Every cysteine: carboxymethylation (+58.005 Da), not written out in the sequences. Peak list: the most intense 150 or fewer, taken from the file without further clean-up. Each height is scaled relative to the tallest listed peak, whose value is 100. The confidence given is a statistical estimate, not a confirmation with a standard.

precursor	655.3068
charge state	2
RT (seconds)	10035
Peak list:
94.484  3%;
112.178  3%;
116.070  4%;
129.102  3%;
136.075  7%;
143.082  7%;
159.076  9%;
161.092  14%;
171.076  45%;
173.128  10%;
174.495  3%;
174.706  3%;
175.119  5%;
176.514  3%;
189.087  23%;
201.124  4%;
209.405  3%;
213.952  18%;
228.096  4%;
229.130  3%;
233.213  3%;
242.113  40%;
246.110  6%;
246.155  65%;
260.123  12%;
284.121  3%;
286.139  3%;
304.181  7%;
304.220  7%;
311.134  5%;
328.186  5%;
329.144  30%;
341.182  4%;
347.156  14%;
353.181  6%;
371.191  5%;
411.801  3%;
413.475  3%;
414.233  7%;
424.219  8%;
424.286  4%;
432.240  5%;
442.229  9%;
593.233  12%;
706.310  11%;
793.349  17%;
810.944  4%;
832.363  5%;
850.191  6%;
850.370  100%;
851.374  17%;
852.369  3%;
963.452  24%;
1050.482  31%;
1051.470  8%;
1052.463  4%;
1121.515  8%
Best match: TSASIGSLCADAR (0.99)
Modified residues: only the fixed ones; Calculated mass: 1308.5980 Da; Error: +0.8 ppm; Bond coverage: 9 of 12; Neutral mass: 1308.599 Da; Order not fixed by the main ion series: T1-S2, C9-D11
Peak identities: 850.370 = y_8, 246.155 = y_2, 171.076 = b_2-18, 242.113 = b_3-18, 1050.482 = y_10, 329.144 = b_4-18, 963.452 = y_9, 189.087 = b_2, 793.349 = y_7, 851.374 = y_8 iso1, 161.092 = a_2, 347.156 = b_4, 593.233 = y_5, 260.123 = b_3, 706.310 = y_6, 173.128 = internal-SI-28, 159.076 = internal-SA, 442.229 = b_5-18, 1121.515 = y_11, 246.110 = internal-SAS, 175.119 = y_1, 832.363 = y_8-18, 201.124 = internal-SI, 228.096 = internal-SAS-18, 229.130 = y_2-17

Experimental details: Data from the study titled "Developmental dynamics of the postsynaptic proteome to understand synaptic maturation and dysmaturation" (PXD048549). The study covers Callithrix jacchus and Mus musculus. Conditions of this sample: health: normal; time: adult; extract: postsynaptic density fraction. Proteins were digested with trypsin. Spectra were acquired by HCD fragmentation; the instrument was Q Exactive HF-X.